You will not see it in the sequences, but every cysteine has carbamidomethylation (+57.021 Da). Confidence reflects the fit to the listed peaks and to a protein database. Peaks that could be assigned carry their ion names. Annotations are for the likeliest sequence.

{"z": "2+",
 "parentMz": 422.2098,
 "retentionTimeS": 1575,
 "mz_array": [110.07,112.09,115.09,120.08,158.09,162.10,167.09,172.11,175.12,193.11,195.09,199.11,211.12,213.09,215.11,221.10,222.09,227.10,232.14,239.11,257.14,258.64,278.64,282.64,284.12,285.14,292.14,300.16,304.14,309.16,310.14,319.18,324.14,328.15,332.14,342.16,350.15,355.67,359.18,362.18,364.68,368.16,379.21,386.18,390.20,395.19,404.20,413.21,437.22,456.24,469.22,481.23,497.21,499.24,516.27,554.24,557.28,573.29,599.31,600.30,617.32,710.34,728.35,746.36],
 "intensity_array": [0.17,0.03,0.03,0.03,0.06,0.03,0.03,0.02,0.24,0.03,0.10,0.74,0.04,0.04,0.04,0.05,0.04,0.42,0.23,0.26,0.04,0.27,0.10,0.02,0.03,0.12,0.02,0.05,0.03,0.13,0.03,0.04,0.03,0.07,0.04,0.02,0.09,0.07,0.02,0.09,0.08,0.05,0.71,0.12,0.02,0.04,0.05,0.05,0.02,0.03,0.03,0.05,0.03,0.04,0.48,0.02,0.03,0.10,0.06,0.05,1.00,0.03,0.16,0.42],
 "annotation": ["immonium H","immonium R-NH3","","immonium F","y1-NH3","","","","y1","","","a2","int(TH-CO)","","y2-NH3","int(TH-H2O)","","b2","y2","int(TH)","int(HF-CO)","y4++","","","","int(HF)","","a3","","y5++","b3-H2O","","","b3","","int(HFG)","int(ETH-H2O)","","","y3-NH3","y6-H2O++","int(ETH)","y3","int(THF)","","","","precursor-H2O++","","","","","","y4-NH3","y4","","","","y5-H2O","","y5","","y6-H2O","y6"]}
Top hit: PETHFGR
P(correct): 0.99
Not ruled out: -
PTMs: none | Formula: C37H54N12O11 | Mass error: +1.8 ppm | Cleavages seen: 6 of 6 | Protein match: Drebrin-like protein (DBNL, Q9UJU6) | Location: 293-299 | Species: Homo sapiens | Neutral mass: 842.405 Da

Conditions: Origin (species): Homo sapiens. The method of fragmentation was HCD.